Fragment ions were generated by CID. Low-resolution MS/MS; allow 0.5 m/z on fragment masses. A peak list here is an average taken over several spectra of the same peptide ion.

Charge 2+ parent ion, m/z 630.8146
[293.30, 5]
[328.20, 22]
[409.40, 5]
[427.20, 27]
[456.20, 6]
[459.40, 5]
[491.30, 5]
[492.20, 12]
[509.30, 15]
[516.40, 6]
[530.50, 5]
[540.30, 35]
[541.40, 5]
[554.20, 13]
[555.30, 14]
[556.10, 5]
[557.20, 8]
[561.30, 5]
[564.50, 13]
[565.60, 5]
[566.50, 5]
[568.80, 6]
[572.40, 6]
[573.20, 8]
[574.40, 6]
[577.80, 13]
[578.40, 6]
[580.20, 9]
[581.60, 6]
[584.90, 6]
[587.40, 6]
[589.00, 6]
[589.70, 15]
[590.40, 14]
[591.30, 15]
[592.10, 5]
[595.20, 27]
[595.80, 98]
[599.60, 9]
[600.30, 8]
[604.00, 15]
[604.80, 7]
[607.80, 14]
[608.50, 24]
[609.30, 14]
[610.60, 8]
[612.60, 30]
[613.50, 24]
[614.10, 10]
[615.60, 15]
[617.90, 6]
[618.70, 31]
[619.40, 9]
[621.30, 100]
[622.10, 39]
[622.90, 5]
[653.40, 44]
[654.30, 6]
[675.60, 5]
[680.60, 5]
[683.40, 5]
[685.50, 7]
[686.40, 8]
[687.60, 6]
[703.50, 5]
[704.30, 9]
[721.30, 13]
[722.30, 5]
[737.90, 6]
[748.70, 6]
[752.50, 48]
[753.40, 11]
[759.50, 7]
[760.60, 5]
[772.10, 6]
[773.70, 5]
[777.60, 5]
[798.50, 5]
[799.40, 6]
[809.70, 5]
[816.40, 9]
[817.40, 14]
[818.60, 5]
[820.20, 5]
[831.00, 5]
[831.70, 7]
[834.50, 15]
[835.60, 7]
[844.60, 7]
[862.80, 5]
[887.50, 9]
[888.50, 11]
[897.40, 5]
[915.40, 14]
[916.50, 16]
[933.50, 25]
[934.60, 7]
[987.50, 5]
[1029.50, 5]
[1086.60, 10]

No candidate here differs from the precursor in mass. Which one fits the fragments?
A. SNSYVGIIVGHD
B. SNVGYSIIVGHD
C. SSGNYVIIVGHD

Final answer: C, SSGNYVIIVGHD. How many b and y ions does each candidate match? 12 for A, 11 for B and 15 for C.

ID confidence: 99%
Ions assigned: 752.50 = y7; 653.40 = y6; 540.30 = y5; 427.20 = y4; 933.50 = b9; 328.20 = y3 or b4-H2O; 916.50 = b9-NH3; 834.50 = b8; 591.30 = b6-NH3; 509.30 = b5; 817.40 = b8-NH3; 915.40 = y8 or b9-H2O; 721.30 = b7; 564.50 = b11²⁺; 492.20 = b5-NH3; 753.40 = y7 iso1; 1086.60 = y10; 704.30 = b7-NH3; 816.40 = b8-H2O; 934.60 = b9 iso1; 835.60 = b8 iso1; 654.30 = y6 iso1; 722.30 = b7 iso1; 541.40 = y5 iso1; 491.30 = b5-H2O; 1029.50 = y9; 818.60 = b8-NH3 iso1